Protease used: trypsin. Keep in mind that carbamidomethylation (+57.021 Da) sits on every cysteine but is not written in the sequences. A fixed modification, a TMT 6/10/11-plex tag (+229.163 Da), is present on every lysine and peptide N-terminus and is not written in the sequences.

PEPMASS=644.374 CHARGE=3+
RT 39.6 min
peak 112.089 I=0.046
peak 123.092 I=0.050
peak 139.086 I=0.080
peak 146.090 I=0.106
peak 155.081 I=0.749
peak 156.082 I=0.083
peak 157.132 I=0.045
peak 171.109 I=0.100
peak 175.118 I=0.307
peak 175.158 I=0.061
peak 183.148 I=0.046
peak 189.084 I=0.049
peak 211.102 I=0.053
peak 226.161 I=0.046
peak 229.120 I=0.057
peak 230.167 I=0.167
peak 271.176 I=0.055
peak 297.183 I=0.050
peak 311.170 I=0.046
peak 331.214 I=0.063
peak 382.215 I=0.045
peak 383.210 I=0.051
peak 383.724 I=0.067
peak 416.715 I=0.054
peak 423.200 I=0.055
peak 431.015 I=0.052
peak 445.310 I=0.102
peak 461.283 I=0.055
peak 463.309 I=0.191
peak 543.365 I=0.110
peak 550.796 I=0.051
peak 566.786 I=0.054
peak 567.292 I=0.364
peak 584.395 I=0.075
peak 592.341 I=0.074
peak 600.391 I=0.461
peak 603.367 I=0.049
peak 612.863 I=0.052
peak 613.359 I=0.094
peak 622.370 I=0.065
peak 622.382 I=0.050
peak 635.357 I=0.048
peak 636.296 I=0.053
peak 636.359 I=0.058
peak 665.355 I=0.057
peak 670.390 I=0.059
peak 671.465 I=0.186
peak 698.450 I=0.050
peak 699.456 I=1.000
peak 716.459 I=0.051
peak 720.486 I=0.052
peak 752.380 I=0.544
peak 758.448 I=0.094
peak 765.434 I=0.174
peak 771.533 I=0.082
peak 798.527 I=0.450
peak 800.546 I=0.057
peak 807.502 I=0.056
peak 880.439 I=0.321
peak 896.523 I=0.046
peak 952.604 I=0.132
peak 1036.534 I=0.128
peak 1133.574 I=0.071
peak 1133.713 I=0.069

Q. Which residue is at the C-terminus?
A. That is lysine (K).

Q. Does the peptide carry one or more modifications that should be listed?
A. Nope.

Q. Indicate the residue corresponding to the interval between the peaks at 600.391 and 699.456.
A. Observed 99.065, residue mass 99.068, matched to valine (V).

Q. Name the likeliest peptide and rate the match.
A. TLVGVVPGVQCESK
Est. probability: 0.99

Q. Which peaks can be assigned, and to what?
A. 463.309 y2, 592.341 y3, 752.380 y4, 880.439 y5, 1036.534 y7, 1133.574 y8, 567.292 y8^2, 331.214 b1, 543.365 b3, 600.391 b4, 699.456 b5, 798.527 b6, 952.604 b8, 671.465 a5, 155.081 internal PG, 156.082 internal PG iso1

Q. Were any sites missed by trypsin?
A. There are none.

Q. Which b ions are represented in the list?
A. b1, b3, b4, b5, b6 and b8.

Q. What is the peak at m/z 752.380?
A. Ion: y4. m/z: 752.380. Corresponds to the last 4 residues (CESK), charge 1+.

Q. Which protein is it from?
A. ABC transmembrane type-1 domain-containing protein (HaLaN_19808, A0A699ZK15, Haematococcus lacustris), residues 82 to 95.